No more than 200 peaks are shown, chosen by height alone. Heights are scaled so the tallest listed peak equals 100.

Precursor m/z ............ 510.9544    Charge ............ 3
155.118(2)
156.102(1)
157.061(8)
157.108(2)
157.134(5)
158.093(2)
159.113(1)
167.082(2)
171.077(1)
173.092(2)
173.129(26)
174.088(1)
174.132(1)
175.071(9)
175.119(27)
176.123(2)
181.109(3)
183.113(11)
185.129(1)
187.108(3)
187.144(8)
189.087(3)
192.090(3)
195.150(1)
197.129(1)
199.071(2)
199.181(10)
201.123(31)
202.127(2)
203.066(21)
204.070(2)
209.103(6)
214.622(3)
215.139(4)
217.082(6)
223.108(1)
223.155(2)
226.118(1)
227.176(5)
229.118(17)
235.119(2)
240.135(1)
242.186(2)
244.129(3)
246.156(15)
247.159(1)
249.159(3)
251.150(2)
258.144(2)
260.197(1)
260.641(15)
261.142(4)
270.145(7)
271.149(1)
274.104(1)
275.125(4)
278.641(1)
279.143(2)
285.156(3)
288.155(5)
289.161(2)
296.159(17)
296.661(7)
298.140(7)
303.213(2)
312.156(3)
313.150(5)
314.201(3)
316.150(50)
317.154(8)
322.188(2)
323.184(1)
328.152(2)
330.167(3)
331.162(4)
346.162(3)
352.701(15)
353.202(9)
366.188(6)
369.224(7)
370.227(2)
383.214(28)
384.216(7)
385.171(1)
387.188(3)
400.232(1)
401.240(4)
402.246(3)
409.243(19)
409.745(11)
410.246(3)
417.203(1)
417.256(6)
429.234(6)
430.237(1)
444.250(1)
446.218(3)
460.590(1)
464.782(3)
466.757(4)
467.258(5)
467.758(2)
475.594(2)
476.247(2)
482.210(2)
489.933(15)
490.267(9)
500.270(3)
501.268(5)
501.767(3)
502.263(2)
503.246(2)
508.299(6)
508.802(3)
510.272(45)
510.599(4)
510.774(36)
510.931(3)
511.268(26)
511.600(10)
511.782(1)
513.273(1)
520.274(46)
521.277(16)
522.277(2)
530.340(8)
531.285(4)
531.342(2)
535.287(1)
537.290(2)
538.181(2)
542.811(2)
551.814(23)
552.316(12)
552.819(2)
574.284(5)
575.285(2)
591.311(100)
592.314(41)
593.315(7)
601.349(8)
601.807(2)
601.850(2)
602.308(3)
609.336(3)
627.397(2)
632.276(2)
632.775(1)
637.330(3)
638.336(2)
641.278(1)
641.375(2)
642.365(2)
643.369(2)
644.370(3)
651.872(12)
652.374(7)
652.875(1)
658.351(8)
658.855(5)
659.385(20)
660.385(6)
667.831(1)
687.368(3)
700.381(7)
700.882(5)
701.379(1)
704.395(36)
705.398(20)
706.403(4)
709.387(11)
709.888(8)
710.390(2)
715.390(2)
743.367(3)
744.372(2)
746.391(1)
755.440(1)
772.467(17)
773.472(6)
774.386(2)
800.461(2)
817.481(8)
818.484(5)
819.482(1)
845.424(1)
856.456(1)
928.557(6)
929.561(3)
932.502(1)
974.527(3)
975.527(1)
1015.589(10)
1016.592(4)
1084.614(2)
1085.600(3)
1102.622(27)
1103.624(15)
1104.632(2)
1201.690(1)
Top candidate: LDTVSSK[Formyl]IELNRK
Est. probability: 0.90
Other possibilities: none
Mods: formylation on K7; Elemental formula: C65H115N19O23; Monoisotopic mass: 1529.8413 Da; Precursor mass error: +0.0 ppm; Cleavages seen: 11 of 12; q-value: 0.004; Protein match: DNA repair protein RAD50 (RAD50, Q92878); Protein positions: 839-851; Measured neutral mass: 1529.841 Da; Order not fixed by the main ion series: R12-K13
Identified fragments: int DTV = 316.15 | a2 = 201.12 | y9 = 1102.62 | y9++ = 551.81 | y5 = 659.39 | y6 = 772.47 | b2 = 229.12 | y9 13C = 1103.62 | y9++ 13C = 552.32 | y11++ = 651.87 | y12++ = 709.39 | y8 = 1015.59 | y12++ 13C = 709.89 | int DTV 13C = 317.15 | y10++ = 601.35 | y4 = 530.34 | y11++ 13C = 652.37 | int DTV-H2O = 298.14 | int TVS-H2O = 270.15 | y12-H2O++ = 700.38 | y7 = 928.56 | b4 = 429.23 | y3 = 417.26 | y6 13C = 773.47 | y5 13C = 660.39 | y8++ = 508.30 | int TVS = 288.16 | y12-H2O++ 13C = 700.88 | int SSK[Formyl]-H2O = 313.15 | int SSK[Formyl] = 331.16 | y8 13C = 1016.59 | a4 = 401.24 | b3 = 330.17 | y7++ = 464.78 | b3-H2O = 312.16 | y8++ 13C = 508.80 | y7 13C = 929.56 | y9-NH3 = 1085.60 | a2 13C = 202.13 | y9++ 13C2 = 552.82 | y9 13C2 = 1104.63 | y2 = 303.21 | int TVS 13C = 289.16 | y12++ 13C2 = 710.39 | y10++ 13C = 601.85 | y4 13C = 531.34 | y9-H2O = 1084.61 | y9-H2O++ = 542.81 | y5-H2O = 641.38 | b4 13C = 430.24 | y10 = 1201.69 | y11++ 13C2 = 652.88 | y3-NH3 = 400.23 | y12-H2O++ 13C2 = 701.38 | int TVS-H2O 13C = 271.15 | y6-NH3 = 755.44

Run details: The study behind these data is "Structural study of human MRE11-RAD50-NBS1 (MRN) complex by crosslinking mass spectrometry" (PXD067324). Sample source (organism): Homo sapiens. Experimental condition: material: purified recombinant MRN complex with ATM and DNA; strain: Expi293F (expression host); treatment: BS3 crosslinking with 80 bp dsDNA, ATP and ATM; extract: in-gel trypsin digest. Proteins were cut into peptides with trypsin. Data acquired on Orbitrap Exploris 480. Note that fragments of known charge are reported as if singly charged.